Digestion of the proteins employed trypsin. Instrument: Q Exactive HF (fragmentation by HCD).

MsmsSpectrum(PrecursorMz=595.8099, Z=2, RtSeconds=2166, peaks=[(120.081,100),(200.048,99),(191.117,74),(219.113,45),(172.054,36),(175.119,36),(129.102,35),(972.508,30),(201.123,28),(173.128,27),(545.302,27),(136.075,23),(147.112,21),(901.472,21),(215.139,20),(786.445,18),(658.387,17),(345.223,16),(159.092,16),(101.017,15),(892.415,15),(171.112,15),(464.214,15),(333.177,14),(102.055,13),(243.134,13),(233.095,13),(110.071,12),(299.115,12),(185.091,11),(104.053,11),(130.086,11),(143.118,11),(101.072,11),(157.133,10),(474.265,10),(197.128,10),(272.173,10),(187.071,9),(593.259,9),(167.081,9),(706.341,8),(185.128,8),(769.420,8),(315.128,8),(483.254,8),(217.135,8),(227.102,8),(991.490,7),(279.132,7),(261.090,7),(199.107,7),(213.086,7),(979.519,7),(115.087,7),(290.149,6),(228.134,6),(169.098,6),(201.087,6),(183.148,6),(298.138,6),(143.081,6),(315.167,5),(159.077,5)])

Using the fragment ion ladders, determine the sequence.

With m/z 595.8099 and charge 2+, the precursor has a neutral mass of 1189.605 Da.

y series, read from the C-terminus, starting from water plus a proton (19.018):
y1 175.119: +156.101 = R
y3 345.223: +170.104 = a gap that could be A + V, or G + L/I
y4 474.265: +129.042 = E
y5 545.302: +71.037 = A
y6 658.387: +113.085 = L/I
y7 786.445: +128.058 = Q
y8 901.472: +115.027 = D
y9 972.508: +71.036 = A
Intact peptide (MH+) less the final y ion: 218.10 = a gap that could be A + F

b ions read from the N-terminal end; the starting point is a proton (1.007):
b2 219.113: +218.106 = a gap that could be A + F
b3 290.149: +71.036 = A

Result: {218.106}ADQLAE{170.104}R, incomplete where a mass is shown. I and L are not distinguished.

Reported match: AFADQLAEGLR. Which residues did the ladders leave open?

218.106 Da is AF, whose residues add up to 218.106.
170.104 Da is GL, whose residues add up to 170.106.
Total: 1189.609 Da calculated, 1189.605 Da from the precursor.

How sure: 99%
Peak annotations: [(175.119, "y1 +R"), (345.223, "y3 +GL"), (474.265, "y4 +E"), (545.302, "y5 +A"), (658.387, "y6 +L"), (786.445, "y7 +Q"), (901.472, "y8 +D"), (972.508, "y9 +A"), (219.113, "b2 +AF"), (290.149, "b3 +A"), (769.420, "y7-NH3"), (191.117, "a2"), (315.128, "int ADQ"), (101.072, "imm. Q"), (102.055, "imm. E"), (120.081, "imm. F")]